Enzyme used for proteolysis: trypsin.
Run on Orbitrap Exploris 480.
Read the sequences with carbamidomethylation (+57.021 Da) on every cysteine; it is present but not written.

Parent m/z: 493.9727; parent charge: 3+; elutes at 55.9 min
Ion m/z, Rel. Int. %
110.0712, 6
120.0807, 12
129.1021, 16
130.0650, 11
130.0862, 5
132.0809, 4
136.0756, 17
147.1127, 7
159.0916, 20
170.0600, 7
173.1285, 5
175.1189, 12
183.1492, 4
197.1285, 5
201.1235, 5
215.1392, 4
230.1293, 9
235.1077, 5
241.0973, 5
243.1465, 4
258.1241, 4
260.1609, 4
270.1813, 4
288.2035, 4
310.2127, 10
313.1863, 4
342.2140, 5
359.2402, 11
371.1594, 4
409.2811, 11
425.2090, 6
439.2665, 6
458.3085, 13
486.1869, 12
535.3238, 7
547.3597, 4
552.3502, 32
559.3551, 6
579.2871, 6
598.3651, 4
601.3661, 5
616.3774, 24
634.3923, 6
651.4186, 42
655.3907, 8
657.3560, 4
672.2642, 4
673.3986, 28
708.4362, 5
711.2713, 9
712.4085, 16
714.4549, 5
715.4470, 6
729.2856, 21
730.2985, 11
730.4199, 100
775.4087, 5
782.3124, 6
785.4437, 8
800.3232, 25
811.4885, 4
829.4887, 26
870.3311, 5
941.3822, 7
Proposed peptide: NKPVLVVGGGTVALR
Confidence: 0.99
Modifications: none; Calculated mass: 1478.8933 Da; Intensity explained: 57%; Cleavages seen: 12 of 14; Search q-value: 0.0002; Precursor neutral mass: 1478.896 Da; Cleavage: one end was not made by the enzyme; Stretches of unproven order: N1-K2, P3-V4
What each peak is: [(173.1285, "internal TV-CO"), (175.1189, "y1"), (197.1285, "internal PV"), (201.1235, "internal TV"), (243.1465, "b2"), (288.2035, "y2"), (310.2127, "internal PVL"), (313.1863, "internal VVGG"), (342.2140, "y3-NH3"), (359.2402, "y3"), (409.2811, "internal PVLV"), (439.2665, "b4"), (458.3085, "y4"), (535.3238, "b5-NH3"), (552.3502, "b5"), (559.3551, "y5"), (598.3651, "y6-H2O"), (616.3774, "y6"), (634.3923, "b6-NH3"), (651.4186, "b6"), (655.3907, "y7-H2O"), (673.3986, "y7"), (712.4085, "y8-H2O"), (730.4199, "y8"), (829.4887, "y9")]